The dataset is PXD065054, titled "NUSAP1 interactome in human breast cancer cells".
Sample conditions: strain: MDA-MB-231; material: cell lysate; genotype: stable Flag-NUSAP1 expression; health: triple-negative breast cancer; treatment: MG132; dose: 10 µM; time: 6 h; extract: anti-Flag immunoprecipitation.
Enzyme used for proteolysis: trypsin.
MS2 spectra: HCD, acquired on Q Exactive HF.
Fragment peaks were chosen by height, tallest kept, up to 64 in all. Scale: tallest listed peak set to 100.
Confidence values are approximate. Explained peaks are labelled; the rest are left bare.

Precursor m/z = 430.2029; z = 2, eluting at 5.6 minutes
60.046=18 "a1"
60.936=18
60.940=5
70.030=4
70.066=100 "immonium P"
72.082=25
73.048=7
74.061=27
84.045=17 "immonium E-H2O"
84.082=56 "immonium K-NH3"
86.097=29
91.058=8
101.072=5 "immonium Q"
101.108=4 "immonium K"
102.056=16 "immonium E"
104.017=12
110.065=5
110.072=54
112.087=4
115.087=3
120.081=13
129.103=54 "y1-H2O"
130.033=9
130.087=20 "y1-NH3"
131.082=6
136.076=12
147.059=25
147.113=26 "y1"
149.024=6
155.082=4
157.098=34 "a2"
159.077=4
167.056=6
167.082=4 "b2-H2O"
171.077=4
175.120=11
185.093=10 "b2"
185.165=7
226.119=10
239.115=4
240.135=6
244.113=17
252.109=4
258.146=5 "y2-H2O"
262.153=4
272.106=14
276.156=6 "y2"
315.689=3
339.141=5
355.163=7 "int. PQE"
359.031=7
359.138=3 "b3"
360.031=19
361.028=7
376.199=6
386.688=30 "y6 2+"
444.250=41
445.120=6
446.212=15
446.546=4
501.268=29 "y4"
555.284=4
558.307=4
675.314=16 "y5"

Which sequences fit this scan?
SPC[Propionamide]PQEK, probability 0.90

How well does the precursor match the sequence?
Calculation gives m/z 430.2026, hence an error of +0.8 ppm.

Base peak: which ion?
The identity of the m/z 70.066 peak is immonium P: the immonium ion of proline.